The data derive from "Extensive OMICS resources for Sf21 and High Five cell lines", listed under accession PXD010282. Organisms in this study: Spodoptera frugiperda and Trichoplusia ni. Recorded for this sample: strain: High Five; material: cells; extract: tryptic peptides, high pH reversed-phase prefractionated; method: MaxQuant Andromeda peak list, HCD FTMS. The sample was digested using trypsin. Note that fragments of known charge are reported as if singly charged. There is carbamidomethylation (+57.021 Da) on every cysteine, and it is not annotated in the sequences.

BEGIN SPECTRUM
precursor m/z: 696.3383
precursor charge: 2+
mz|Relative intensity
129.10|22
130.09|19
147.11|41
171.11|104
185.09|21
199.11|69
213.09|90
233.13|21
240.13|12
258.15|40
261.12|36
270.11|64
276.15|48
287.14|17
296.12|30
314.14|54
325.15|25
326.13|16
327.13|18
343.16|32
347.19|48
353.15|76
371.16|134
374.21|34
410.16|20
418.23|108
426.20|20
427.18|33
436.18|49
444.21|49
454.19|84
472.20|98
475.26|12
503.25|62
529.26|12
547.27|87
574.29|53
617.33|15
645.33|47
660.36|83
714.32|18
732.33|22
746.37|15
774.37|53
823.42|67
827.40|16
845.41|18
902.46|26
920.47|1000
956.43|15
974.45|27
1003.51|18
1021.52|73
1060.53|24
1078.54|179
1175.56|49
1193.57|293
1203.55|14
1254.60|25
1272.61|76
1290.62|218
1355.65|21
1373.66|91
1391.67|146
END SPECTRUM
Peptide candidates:
* TPDGTPYLEAAEK: 85%
* TPDGTPYIEAAEK: 10%
I/L variants: identical fragment masses.
Chemical formula: C61H94N14O23
Mass error: +0.3 ppm
Explained intensity: 90%
Observed mass: 1390.662 Da
Residues the ladder does not order: none
Peak identities for the first candidate: 129.10 y1-H2O+ | 130.09 y1-NH3+ | 147.11 y1+ | 171.11 a2+ | 185.09 int PD-CO | 199.11 b2+ | 213.09 int PD | 233.13 int PY-CO | 258.15 y2-H2O+ | 261.12 int PY | 270.11 int PDG | 276.15 y2+ | 296.12 b3-H2O+ | 314.14 b3+ | 343.16 a4+ | 347.19 y3+ | 353.15 b4-H2O+ | 371.16 b4+ | 374.21 int PYL | 418.23 y4+ | 444.21 a5+ | 454.19 b5-H2O+ | 472.20 b5+ | 475.26 int TPYL | 503.25 int PYLE | 529.26 y5-H2O+ | 547.27 y5+ | 574.29 int PYLEA | 645.33 int PYLEAA | 660.36 y6+ | 714.32 b7-H2O+ | 732.33 b7+ | 823.42 y7+ | 827.40 b8-H2O+ | 845.41 b8+ | 902.46 y8-H2O+ | 920.47 y8+ | 956.43 b9-H2O+ | 974.45 b9+ | 1003.51 y9-H2O+ | 1021.52 y9+ | 1060.53 y10-H2O+ | 1078.54 y10+ | 1175.56 y11-H2O+ | 1193.57 y11+ | 1272.61 y12-H2O+ | 1290.62 y12+ | 1391.67 p+